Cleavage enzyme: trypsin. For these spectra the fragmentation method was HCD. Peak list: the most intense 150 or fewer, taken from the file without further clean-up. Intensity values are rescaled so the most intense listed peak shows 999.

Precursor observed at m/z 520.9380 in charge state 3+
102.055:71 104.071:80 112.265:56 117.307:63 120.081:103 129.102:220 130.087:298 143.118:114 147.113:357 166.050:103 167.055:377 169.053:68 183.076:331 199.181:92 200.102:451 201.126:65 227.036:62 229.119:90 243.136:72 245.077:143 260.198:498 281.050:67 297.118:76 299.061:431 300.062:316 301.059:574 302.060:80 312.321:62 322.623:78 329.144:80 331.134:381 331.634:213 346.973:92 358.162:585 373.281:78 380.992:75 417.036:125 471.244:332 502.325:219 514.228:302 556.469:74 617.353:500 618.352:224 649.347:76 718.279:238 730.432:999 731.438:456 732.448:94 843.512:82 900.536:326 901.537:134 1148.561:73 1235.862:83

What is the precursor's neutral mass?
1559.792 Da. Working: subtract the proton mass 1.00728 from the m/z, then multiply by 3.

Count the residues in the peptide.
The peptide is 14 residues long.

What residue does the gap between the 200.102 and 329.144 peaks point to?
Observed difference: 129.042. Matching residue: glutamate (E). Residue mass: 129.043.

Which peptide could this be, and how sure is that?
AQEANM(ox)GLLDEILK, 0.99

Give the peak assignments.
147.113,y1 +K
260.198,y2 +L
373.281,y3 +I
502.325,y4 +E
617.353,y5 +D
730.432,y6 +L
843.512,y7 +L
900.536,y8 +G
200.102,b2 +AQ
329.144,b3 +E
514.228,b5 +AN
718.279,b7 +M(ox)G
129.102,y1-H2O
130.087,y1-NH3
183.076,b2-NH3
229.119,internal LD
243.136,internal EI
245.077,internal DE
358.162,internal LDE
471.244,internal LLDE
102.055,immonium E
618.352,y5 M+1
731.438,y6 M+1
732.448,y6 M+2
901.537,y8 M+1

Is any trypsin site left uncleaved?
Zero.

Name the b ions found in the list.
b2, b3, b5 and b7.

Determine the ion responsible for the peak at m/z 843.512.
m/z 843.512 is due to y7, that is, the last 7 residues (LLDEILK), charge 1+.

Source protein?
Alpha-aminoadipic semialdehyde synthase, mitochondrial (AASS, Q9UDR5), residues 115 to 128.